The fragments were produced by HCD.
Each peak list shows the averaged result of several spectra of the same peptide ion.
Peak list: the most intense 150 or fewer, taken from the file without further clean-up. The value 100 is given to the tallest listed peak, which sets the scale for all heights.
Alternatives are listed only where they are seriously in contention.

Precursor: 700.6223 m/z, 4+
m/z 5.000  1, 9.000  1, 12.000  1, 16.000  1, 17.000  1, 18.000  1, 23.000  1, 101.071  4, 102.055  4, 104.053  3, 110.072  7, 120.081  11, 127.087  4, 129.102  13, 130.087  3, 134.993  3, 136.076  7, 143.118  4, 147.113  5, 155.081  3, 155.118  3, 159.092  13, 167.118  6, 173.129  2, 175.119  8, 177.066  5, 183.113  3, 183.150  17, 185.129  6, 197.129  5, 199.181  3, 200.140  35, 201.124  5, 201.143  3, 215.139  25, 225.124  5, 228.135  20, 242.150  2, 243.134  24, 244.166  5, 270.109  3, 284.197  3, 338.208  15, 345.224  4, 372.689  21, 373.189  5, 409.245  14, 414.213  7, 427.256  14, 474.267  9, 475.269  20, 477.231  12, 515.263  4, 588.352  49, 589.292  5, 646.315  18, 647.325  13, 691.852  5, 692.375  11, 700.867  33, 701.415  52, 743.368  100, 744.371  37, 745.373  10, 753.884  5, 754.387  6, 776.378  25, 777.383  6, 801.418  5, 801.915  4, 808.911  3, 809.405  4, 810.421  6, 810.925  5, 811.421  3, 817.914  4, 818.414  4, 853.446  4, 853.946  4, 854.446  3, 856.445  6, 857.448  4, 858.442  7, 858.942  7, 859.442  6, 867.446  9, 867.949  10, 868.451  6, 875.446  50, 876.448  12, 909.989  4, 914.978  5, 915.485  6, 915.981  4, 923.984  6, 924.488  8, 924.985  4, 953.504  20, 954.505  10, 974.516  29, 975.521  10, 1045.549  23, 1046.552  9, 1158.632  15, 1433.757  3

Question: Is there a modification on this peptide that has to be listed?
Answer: The answer is no.

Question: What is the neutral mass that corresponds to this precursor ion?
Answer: 2798.460 Da, which is the difference m/z − 1.00728 multiplied by 4.

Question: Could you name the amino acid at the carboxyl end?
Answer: Arginine, i.e. R.

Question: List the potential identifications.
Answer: NIWTNEKYDKAGITVLPIPGDELGR
Match confidence: very high
Alternatives: none

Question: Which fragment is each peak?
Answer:
immonium E	102.055
immonium Y	136.076
immonium W	159.092
y(1)	175.119
a(2)	200.140
a(2) 13C	201.143
b(2)	228.135
int(AGI)	242.150
int(PGD)	270.109
y(3)	345.224
b(3)	414.213
y(4)	474.267
b(4)	515.263
y(5)	589.292
y(6)	646.315
y(6) 13C	647.325
y(7)	743.368
y(7) 13C	744.371
y(7) 13C2	745.373
b(14)-H2O^2	808.911
b(14)-NH3^2	809.405
b(14)^2	817.914
b(14)^2 13C	818.414
y(8)	856.445
y(8) 13C	857.448
b(15)-H2O^2	858.442
b(15)-H2O^2 13C	858.942
b(15)-H2O^2 13C2	859.442
b(15)^2	867.446
b(15)^2 13C	867.949
b(15)^2 13C2	868.451
b(16)-H2O^2	914.978
b(16)-NH3^2	915.485
b(16)-NH3^2 13C	915.981
b(16)^2	923.984
b(16)^2 13C	924.488
b(16)^2 13C2	924.985
y(9)	953.504
y(9) 13C	954.505

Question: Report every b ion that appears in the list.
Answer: b2, b3, b4, b14, b15 and b16.

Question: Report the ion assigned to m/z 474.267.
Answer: That's y(4) at m/z 474.267, in other words the last 4 residues (ELGR), charge 1+.